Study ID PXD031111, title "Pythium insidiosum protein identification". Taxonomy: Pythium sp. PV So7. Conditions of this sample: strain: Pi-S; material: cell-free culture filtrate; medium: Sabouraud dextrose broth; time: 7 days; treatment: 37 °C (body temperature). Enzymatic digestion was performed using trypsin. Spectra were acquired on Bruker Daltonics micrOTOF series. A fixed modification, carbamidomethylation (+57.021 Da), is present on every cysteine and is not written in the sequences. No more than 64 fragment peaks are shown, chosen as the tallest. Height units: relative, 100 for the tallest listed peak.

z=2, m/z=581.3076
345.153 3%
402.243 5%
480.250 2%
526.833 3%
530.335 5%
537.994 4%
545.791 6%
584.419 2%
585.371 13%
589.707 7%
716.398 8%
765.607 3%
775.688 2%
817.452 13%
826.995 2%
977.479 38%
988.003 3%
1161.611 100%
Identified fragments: 402.243 = y4+, 530.335 = y5+ +K, 716.398 = y7+ +GE, 817.452 = y8+ +T, 977.479 = y9+ +C, 545.791 = y10++ +L, 345.153 = b3+ +ALC
Rank 1: ALCTGEKGVGR(me)
Confidence: 70%
Alternative assignments: ALCTGEK(me)GVGR (confidence 15%)
Precursor neutral mass: 1160.601 Da